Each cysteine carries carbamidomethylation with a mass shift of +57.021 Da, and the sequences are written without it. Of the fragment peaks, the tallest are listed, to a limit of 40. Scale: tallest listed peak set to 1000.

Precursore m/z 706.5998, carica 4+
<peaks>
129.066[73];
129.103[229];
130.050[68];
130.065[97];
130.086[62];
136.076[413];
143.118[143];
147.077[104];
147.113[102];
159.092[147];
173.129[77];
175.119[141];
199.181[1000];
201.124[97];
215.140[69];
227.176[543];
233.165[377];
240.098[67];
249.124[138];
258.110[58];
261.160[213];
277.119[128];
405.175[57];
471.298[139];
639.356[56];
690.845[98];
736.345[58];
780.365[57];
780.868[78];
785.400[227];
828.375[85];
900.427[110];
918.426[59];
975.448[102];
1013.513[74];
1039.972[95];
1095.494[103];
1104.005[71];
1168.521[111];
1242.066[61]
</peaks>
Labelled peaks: 199.181 (a2) | 227.176 (b2) | 233.165 (int(IF-CO)) | 129.103 (y1-H2O) | 785.400 (y7) | 261.160 (int(IF)) | 471.298 (y4) | 249.124 (int(FE-CO)) | 277.119 (int(FE)) | 1168.521 (y20^2+) | 900.427 (y8) | 1095.494 (y19-NH3^2+) | 147.113 (y1) | 975.448 (y17^2+) | 1039.972 (y18^2+) | 828.375 (y21^3+) | 780.868 (y14^2+) | 1013.513 (y9) | 1104.005 (y19^2+) | 240.098 (int(EQ-H2O)) | 130.086 (y1-NH3) | 1242.066 (y21^2+) | 918.426 (y16^2+) | 736.345 (y19^3+) | 258.110 (int(EQ)) | 405.175 (int(FEQ))
Candidates:
  IIIFEQENFQGHSHELN[+0.9840]GPCPNLK selected as M+1 | 0.90
Theoretical neutral mass: 2821.3494 Da
Share of listed intensity explained: 73%
Backbone bonds with an ion: 13 of 23
From protein: Beta-crystallin B2 (CRYBB2, P43320)
Residues: 19-42
Precursor neutral mass: 2822.370 Da (M+1 peak)

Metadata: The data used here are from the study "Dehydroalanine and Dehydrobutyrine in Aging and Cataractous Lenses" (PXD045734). Source organism: Homo sapiens. Sample details: material: lens fiber cells; extract: urea-insoluble fraction; lens region: inner nucleus. Enzyme: trypsin. MS/MS on Q Exactive, fragmentation by HCD.